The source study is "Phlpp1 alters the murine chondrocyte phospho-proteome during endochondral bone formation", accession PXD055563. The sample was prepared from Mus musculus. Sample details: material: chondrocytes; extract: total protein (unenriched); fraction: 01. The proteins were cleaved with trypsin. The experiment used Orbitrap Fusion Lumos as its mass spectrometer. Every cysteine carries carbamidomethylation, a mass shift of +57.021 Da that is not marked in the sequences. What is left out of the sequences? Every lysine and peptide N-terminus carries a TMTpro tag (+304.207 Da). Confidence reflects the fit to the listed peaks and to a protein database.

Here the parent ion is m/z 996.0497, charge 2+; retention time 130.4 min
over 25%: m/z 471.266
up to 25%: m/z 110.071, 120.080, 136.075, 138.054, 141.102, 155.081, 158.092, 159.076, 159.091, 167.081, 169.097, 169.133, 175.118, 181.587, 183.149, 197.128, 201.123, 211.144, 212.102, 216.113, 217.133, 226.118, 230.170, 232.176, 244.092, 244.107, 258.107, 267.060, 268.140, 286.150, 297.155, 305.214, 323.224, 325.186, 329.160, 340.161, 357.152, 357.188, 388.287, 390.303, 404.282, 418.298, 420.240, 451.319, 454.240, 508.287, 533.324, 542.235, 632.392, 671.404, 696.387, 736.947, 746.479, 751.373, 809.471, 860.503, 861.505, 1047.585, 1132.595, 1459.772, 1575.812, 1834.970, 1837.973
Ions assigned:
175.118,y_1
471.266,y_4
418.298,b_1
533.324,b_2
632.392,b_3
860.503,b_5
158.092,y_1-NH3
286.150,y_2-NH3
357.188,y_3-NH3
454.240,y_4-NH3
390.303,a_1
141.102,internal-PA-CO
169.097,internal-PA
297.155,internal-PAQ
120.080,imm F
159.091,imm W
305.214,whole tag
Matches:
- IDVIDWLVFDPAQR | probable
PTMs: only the fixed ones
Monoisotopic mass: 1990.0849 Da
Matched intensity: 58%
Bonds covered: 6 of 13
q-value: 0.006
From protein: Nuclear pore complex protein Nup107 (Nup107, Q8BH74)
Organism: Mus musculus
Order taken from the database: I4-D5, W6-D10, P11-Q13